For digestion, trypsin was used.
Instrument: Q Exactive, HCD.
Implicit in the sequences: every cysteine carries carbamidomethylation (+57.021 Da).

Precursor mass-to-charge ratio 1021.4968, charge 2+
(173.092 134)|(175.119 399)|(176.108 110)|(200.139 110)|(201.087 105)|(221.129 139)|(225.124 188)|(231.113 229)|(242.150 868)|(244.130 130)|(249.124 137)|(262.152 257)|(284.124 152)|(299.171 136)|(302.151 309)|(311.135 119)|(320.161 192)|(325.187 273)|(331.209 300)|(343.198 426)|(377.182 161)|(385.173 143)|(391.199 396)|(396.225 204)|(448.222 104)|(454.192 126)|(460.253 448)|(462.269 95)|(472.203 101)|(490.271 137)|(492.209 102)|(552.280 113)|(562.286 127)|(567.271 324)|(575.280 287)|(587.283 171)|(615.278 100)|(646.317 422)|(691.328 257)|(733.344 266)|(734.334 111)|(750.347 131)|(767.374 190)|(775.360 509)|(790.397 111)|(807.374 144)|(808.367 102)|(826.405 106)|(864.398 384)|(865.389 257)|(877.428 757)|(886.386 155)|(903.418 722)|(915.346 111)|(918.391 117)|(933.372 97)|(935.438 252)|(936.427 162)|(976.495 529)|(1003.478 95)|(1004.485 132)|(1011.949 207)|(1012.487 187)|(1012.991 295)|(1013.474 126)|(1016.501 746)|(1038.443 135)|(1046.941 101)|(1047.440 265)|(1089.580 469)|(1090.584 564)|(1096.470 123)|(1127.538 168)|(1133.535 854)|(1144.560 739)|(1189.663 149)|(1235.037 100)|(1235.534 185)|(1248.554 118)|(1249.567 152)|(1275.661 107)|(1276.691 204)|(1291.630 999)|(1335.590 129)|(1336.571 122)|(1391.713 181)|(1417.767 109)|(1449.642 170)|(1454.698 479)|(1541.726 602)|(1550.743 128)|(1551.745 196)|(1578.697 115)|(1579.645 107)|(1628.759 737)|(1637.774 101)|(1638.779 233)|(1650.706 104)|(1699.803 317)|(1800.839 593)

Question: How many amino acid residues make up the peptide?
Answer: A total of 18 residues.

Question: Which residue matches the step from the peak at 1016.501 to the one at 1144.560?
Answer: With a residue mass of 128.059, glutamine (Q) matches the gap of 128.059.

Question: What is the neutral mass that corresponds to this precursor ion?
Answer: The value is 2040.979 Da, the product of (m/z − 1.00728) and 2.

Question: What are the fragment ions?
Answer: 175.12: y(1)+, 331.21: y(3)+, 460.25: y(4)+, 575.28: y(5)+, 646.32: y(6)+, 775.36: y(7)+, 903.42: y(8)+, 1016.50: y(9)+, 1144.56: y(10)+, 1291.63: y(11)+, 1454.70: y(12)+, 1541.73: y(13)+, 1628.76: y(14)+, 1699.80: y(15)+, 1800.84: y(16)+, 242.15: b(2)+, 343.20: b(3)+, 886.39: y(8)-NH3+, 1127.54: y(10)-NH3+, 225.12: b(2)-NH3+, 325.19: b(3)-H2O+, 396.23: b(4)-H2O+, 734.33: b(7)-NH3+, 1012.49: parent-H2O++, 1012.99: parent-NH3++, 173.09: internal-TA, 201.09: internal-EA, 552.28: internal-YFQL

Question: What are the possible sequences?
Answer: LQTASSYFQLQEADEGVR
Estimated probability: 0.99